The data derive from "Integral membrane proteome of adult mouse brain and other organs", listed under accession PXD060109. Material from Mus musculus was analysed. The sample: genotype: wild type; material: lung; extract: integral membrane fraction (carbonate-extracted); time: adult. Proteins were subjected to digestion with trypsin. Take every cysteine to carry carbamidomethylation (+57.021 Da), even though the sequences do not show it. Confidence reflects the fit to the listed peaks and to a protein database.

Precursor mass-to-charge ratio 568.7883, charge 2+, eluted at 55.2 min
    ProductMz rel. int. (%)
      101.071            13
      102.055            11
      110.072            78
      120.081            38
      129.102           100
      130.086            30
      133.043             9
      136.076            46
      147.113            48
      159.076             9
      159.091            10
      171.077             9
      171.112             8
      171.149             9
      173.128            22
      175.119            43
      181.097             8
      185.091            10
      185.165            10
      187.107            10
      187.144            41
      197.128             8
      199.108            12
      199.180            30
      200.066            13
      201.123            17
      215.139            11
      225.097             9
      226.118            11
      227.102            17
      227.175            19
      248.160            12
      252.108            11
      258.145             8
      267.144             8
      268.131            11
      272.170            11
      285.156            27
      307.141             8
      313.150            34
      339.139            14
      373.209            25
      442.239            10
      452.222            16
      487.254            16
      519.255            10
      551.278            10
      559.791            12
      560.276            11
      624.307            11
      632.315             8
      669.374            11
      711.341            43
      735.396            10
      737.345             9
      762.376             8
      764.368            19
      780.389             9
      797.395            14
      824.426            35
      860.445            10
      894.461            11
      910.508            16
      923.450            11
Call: [+27.9949]-NGLLSHNPEK (fairly high)
PTMs: formylation on the N-terminus; Chemical formula: C48H77N15O17; Calculated monoisotopic mass: 1135.5622 Da; Cleavages seen: 7 of 9; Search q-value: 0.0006; Organism: Mus musculus; Residues the ladder does not order: N1-G2, P8-E9
Annotated peaks: 147.113 y1, 373.209 y3, 487.254 y4, 624.307 y5, 711.341 y6, 824.426 y7, 200.066 b2, 313.150 b3, 764.368 b7, 129.102 y1-H2O, 130.086 y1-NH3, 258.145 y2-H2O, 632.315 b6-H2O, 285.156 a3, 560.276 precursor-NH3^2, 339.139 int(SHN), 452.222 int(LSHN), 102.055 Imm-E, 110.072 Imm-H